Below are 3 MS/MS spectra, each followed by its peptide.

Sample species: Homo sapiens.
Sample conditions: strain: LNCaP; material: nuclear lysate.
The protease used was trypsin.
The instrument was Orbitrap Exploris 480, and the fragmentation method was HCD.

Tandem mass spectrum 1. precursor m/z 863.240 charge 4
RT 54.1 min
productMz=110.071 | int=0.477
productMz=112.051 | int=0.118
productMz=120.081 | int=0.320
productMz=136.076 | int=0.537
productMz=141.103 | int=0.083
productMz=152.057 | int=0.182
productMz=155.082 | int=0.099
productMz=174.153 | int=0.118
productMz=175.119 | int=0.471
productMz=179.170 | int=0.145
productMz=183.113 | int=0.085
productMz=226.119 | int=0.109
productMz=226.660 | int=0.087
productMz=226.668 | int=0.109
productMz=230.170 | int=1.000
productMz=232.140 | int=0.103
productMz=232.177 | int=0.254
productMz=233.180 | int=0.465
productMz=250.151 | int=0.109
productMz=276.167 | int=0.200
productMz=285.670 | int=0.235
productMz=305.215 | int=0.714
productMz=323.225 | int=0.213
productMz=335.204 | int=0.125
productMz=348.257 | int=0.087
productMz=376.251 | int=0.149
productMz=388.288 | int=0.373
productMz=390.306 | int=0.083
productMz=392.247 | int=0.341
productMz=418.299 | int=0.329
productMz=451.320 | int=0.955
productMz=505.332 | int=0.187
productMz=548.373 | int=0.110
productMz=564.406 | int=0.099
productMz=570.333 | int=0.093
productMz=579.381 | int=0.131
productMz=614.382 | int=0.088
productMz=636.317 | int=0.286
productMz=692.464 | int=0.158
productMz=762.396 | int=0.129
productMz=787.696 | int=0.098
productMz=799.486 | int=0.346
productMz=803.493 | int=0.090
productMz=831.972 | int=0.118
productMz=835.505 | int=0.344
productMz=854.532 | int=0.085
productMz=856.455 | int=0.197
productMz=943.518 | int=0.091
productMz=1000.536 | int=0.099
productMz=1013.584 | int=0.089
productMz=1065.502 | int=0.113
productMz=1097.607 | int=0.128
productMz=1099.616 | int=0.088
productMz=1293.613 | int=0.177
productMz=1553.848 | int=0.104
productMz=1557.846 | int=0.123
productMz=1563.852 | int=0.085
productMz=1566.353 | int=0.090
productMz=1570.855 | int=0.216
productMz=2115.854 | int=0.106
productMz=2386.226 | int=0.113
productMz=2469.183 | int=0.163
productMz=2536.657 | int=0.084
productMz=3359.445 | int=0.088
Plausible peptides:
1. [TMTpro]-SEDLDNSIDK[TMTpro]TEAGIK[TMTpro]ELQK[TMTpro] (90%)
Protein: Structural maintenance of chromosomes protein 3 (SMC3, Q9UQE7)
Taxon: Homo sapiens
Stretches of unproven order: E2-D3, L4-S7, I8-D9, K10-E17
Fragment matches:
productMz=110.071 | int=0.477 | ann=?
productMz=112.051 | int=0.118 | ann=?
productMz=120.081 | int=0.320 | ann=?
productMz=136.076 | int=0.537 | ann=?
productMz=141.103 | int=0.083 | ann=?
productMz=152.057 | int=0.182 | ann=?
productMz=155.082 | int=0.099 | ann=?
productMz=174.153 | int=0.118 | ann=?
productMz=175.119 | int=0.471 | ann=?
productMz=179.170 | int=0.145 | ann=?
productMz=183.113 | int=0.085 | ann=?
productMz=226.119 | int=0.109 | ann=?
productMz=226.660 | int=0.087 | ann=?
productMz=226.668 | int=0.109 | ann=?
productMz=230.170 | int=1.000 | ann=?
productMz=232.140 | int=0.103 | ann=?
productMz=232.177 | int=0.254 | ann=?
productMz=233.180 | int=0.465 | ann=?
productMz=250.151 | int=0.109 | ann=?
productMz=276.167 | int=0.200 | ann=?
productMz=285.670 | int=0.235 | ann=?
productMz=305.215 | int=0.714 | ann=intact tag
productMz=323.225 | int=0.213 | ann=?
productMz=335.204 | int=0.125 | ann=?
productMz=348.257 | int=0.087 | ann=?
productMz=376.251 | int=0.149 | ann=?
productMz=388.288 | int=0.373 | ann=?
productMz=390.306 | int=0.083 | ann=?
productMz=392.247 | int=0.341 | ann=b1
productMz=418.299 | int=0.329 | ann=?
productMz=451.320 | int=0.955 | ann=y1
productMz=505.332 | int=0.187 | ann=?
productMz=548.373 | int=0.110 | ann=?
productMz=564.406 | int=0.099 | ann=?
productMz=570.333 | int=0.093 | ann=?
productMz=579.381 | int=0.131 | ann=y2
productMz=614.382 | int=0.088 | ann=?
productMz=636.317 | int=0.286 | ann=b3
productMz=692.464 | int=0.158 | ann=y3
productMz=762.396 | int=0.129 | ann=?
productMz=787.696 | int=0.098 | ann=?
productMz=799.486 | int=0.346 | ann=?
productMz=803.493 | int=0.090 | ann=y4-H2O
productMz=831.972 | int=0.118 | ann=?
productMz=835.505 | int=0.344 | ann=?
productMz=854.532 | int=0.085 | ann=?
productMz=856.455 | int=0.197 | ann=?
productMz=943.518 | int=0.091 | ann=?
productMz=1000.536 | int=0.099 | ann=?
productMz=1013.584 | int=0.089 | ann=?
productMz=1065.502 | int=0.113 | ann=b7
productMz=1097.607 | int=0.128 | ann=?
productMz=1099.616 | int=0.088 | ann=?
productMz=1293.613 | int=0.177 | ann=b9
productMz=1553.848 | int=0.104 | ann=?
productMz=1557.846 | int=0.123 | ann=?
productMz=1563.852 | int=0.085 | ann=?
productMz=1566.353 | int=0.090 | ann=?
productMz=1570.855 | int=0.216 | ann=?
productMz=2115.854 | int=0.106 | ann=?
productMz=2386.226 | int=0.113 | ann=?
productMz=2469.183 | int=0.163 | ann=?
productMz=2536.657 | int=0.084 | ann=?
productMz=3359.445 | int=0.088 | ann=?

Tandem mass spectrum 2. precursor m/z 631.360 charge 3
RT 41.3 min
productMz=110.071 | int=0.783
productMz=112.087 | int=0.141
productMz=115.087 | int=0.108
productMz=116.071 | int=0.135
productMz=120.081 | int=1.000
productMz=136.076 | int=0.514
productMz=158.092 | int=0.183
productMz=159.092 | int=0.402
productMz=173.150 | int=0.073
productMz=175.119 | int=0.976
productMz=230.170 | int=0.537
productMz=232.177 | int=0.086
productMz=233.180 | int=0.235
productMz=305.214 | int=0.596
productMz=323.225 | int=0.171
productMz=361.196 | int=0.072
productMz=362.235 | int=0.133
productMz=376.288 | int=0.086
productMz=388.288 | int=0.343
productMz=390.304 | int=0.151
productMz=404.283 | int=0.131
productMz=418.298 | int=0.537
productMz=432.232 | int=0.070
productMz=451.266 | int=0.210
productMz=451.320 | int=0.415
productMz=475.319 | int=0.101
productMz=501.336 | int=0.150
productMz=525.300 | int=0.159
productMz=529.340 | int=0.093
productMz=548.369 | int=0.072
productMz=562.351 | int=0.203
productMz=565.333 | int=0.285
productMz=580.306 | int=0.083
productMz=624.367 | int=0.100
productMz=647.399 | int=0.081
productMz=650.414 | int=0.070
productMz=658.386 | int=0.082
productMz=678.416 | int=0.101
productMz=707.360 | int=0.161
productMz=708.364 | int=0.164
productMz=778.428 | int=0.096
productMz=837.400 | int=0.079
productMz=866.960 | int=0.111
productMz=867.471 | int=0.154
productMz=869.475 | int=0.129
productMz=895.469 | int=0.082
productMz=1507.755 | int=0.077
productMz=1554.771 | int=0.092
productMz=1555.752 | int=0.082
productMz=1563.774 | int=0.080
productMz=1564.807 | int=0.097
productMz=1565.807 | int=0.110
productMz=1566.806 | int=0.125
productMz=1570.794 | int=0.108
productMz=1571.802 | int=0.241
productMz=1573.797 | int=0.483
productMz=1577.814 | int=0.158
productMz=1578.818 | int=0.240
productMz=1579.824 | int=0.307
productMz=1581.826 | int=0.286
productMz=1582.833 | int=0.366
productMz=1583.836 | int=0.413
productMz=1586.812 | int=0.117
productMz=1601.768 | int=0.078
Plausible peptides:
1. [TMTpro]-GYVK[TMTpro]EQFAWR (99%)
Protein: Small ribosomal subunit protein eS10 (RPS10, P46783)
Taxon: Homo sapiens
Stretches of unproven order: K4-E5, Q6-F7
Fragment matches:
productMz=110.071 | int=0.783 | ann=?
productMz=112.087 | int=0.141 | ann=R-NH3 immonium
productMz=115.087 | int=0.108 | ann=?
productMz=116.071 | int=0.135 | ann=?
productMz=120.081 | int=1.000 | ann=F immonium
productMz=136.076 | int=0.514 | ann=Y immonium
productMz=158.092 | int=0.183 | ann=y1-NH3
productMz=159.092 | int=0.402 | ann=W immonium
productMz=173.150 | int=0.073 | ann=?
productMz=175.119 | int=0.976 | ann=y1
productMz=230.170 | int=0.537 | ann=?
productMz=232.177 | int=0.086 | ann=?
productMz=233.180 | int=0.235 | ann=?
productMz=305.214 | int=0.596 | ann=intact tag
productMz=323.225 | int=0.171 | ann=?
productMz=361.196 | int=0.072 | ann=y2
productMz=362.235 | int=0.133 | ann=b1
productMz=376.288 | int=0.086 | ann=?
productMz=388.288 | int=0.343 | ann=?
productMz=390.304 | int=0.151 | ann=?
productMz=404.283 | int=0.131 | ann=?
productMz=418.298 | int=0.537 | ann=?
productMz=432.232 | int=0.070 | ann=y3
productMz=451.266 | int=0.210 | ann=?
productMz=451.320 | int=0.415 | ann=?
productMz=475.319 | int=0.101 | ann=?
productMz=501.336 | int=0.150 | ann=?
productMz=525.300 | int=0.159 | ann=b2
productMz=529.340 | int=0.093 | ann=?
productMz=548.369 | int=0.072 | ann=?
productMz=562.351 | int=0.203 | ann=?
productMz=565.333 | int=0.285 | ann=?
productMz=580.306 | int=0.083 | ann=?
productMz=624.367 | int=0.100 | ann=b3
productMz=647.399 | int=0.081 | ann=?
productMz=650.414 | int=0.070 | ann=?
productMz=658.386 | int=0.082 | ann=?
productMz=678.416 | int=0.101 | ann=?
productMz=707.360 | int=0.161 | ann=y5
productMz=708.364 | int=0.164 | ann=?
productMz=778.428 | int=0.096 | ann=?
productMz=837.400 | int=0.079 | ann=?
productMz=866.960 | int=0.111 | ann=?
productMz=867.471 | int=0.154 | ann=?
productMz=869.475 | int=0.129 | ann=?
productMz=895.469 | int=0.082 | ann=?
productMz=1507.755 | int=0.077 | ann=?
productMz=1554.771 | int=0.092 | ann=?
productMz=1555.752 | int=0.082 | ann=?
productMz=1563.774 | int=0.080 | ann=?
productMz=1564.807 | int=0.097 | ann=?
productMz=1565.807 | int=0.110 | ann=?
productMz=1566.806 | int=0.125 | ann=?
productMz=1570.794 | int=0.108 | ann=?
productMz=1571.802 | int=0.241 | ann=?
productMz=1573.797 | int=0.483 | ann=?
productMz=1577.814 | int=0.158 | ann=?
productMz=1578.818 | int=0.240 | ann=?
productMz=1579.824 | int=0.307 | ann=?
productMz=1581.826 | int=0.286 | ann=?
productMz=1582.833 | int=0.366 | ann=?
productMz=1583.836 | int=0.413 | ann=?
productMz=1586.812 | int=0.117 | ann=?
productMz=1601.768 | int=0.078 | ann=?

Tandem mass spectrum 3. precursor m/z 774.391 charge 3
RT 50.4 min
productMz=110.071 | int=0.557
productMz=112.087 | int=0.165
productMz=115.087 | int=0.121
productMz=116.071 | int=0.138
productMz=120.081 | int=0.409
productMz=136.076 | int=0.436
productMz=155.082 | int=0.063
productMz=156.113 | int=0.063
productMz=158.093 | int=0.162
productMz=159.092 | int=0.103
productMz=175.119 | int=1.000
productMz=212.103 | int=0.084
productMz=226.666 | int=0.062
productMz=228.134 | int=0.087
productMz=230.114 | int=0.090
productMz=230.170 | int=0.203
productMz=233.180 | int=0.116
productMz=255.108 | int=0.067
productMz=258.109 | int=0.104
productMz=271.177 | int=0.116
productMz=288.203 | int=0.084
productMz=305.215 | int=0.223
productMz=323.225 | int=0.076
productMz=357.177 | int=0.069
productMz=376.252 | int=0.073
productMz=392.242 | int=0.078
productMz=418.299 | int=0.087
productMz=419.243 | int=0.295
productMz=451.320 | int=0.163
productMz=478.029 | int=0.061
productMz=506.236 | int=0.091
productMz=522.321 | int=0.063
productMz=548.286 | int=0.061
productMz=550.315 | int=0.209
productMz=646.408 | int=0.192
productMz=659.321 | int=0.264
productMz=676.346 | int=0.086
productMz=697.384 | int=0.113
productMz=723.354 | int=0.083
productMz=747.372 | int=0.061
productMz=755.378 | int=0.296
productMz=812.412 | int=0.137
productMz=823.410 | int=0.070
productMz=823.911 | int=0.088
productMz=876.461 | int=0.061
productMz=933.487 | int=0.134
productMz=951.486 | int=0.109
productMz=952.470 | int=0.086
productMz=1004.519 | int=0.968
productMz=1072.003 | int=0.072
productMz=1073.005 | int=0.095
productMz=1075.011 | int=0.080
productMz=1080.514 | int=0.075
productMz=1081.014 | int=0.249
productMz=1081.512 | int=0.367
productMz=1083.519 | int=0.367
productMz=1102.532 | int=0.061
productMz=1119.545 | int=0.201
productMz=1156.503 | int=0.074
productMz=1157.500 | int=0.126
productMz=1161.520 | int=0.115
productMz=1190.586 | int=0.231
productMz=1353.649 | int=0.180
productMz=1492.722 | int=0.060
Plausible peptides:
1. [TMTpro]-SSAFDRYADAGTVQEMLR (99%)
Protein: Conserved oligomeric Golgi complex subunit 1 (COG1, Q8WTW3)
Taxon: Homo sapiens
Stretches of unproven order: S1-A3, T12-V13
Fragment matches:
productMz=110.071 | int=0.557 | ann=?
productMz=112.087 | int=0.165 | ann=R-NH3 immonium
productMz=115.087 | int=0.121 | ann=?
productMz=116.071 | int=0.138 | ann=?
productMz=120.081 | int=0.409 | ann=F immonium
productMz=136.076 | int=0.436 | ann=Y immonium
productMz=155.082 | int=0.063 | ann=?
productMz=156.113 | int=0.063 | ann=?
productMz=158.093 | int=0.162 | ann=y1-NH3
productMz=159.092 | int=0.103 | ann=?
productMz=175.119 | int=1.000 | ann=y1
productMz=212.103 | int=0.084 | ann=internal AGT-H2O
productMz=226.666 | int=0.062 | ann=?
productMz=228.134 | int=0.087 | ann=internal VQ
productMz=230.114 | int=0.090 | ann=internal AGT
productMz=230.170 | int=0.203 | ann=?
productMz=233.180 | int=0.116 | ann=?
productMz=255.108 | int=0.067 | ann=?
productMz=258.109 | int=0.104 | ann=internal QE
productMz=271.177 | int=0.116 | ann=y2-NH3
productMz=288.203 | int=0.084 | ann=y2
productMz=305.215 | int=0.223 | ann=intact tag
productMz=323.225 | int=0.076 | ann=?
productMz=357.177 | int=0.069 | ann=internal VQE
productMz=376.252 | int=0.073 | ann=?
productMz=392.242 | int=0.078 | ann=?
productMz=418.299 | int=0.087 | ann=?
productMz=419.243 | int=0.295 | ann=y3
productMz=451.320 | int=0.163 | ann=?
productMz=478.029 | int=0.061 | ann=?
productMz=506.236 | int=0.091 | ann=internal DRYA
productMz=522.321 | int=0.063 | ann=a3
productMz=548.286 | int=0.061 | ann=y4
productMz=550.315 | int=0.209 | ann=b3
productMz=646.408 | int=0.192 | ann=?
productMz=659.321 | int=0.264 | ann=b9++
productMz=676.346 | int=0.086 | ann=y5
productMz=697.384 | int=0.113 | ann=b4
productMz=723.354 | int=0.083 | ann=b11++
productMz=747.372 | int=0.061 | ann=?
productMz=755.378 | int=0.296 | ann=y13++
productMz=812.412 | int=0.137 | ann=b5
productMz=823.410 | int=0.070 | ann=b13++
productMz=823.911 | int=0.088 | ann=b13++ isotope
productMz=876.461 | int=0.061 | ann=y7
productMz=933.487 | int=0.134 | ann=y8
productMz=951.486 | int=0.109 | ann=b6-NH3
productMz=952.470 | int=0.086 | ann=?
productMz=1004.519 | int=0.968 | ann=y9
productMz=1072.003 | int=0.072 | ann=?
productMz=1073.005 | int=0.095 | ann=?
productMz=1075.011 | int=0.080 | ann=?
productMz=1080.514 | int=0.075 | ann=?
productMz=1081.014 | int=0.249 | ann=?
productMz=1081.512 | int=0.367 | ann=?
productMz=1083.519 | int=0.367 | ann=?
productMz=1102.532 | int=0.061 | ann=?
productMz=1119.545 | int=0.201 | ann=y10
productMz=1156.503 | int=0.074 | ann=?
productMz=1157.500 | int=0.126 | ann=?
productMz=1161.520 | int=0.115 | ann=?
productMz=1190.586 | int=0.231 | ann=y11
productMz=1353.649 | int=0.180 | ann=y12
productMz=1492.722 | int=0.060 | ann=y13-NH3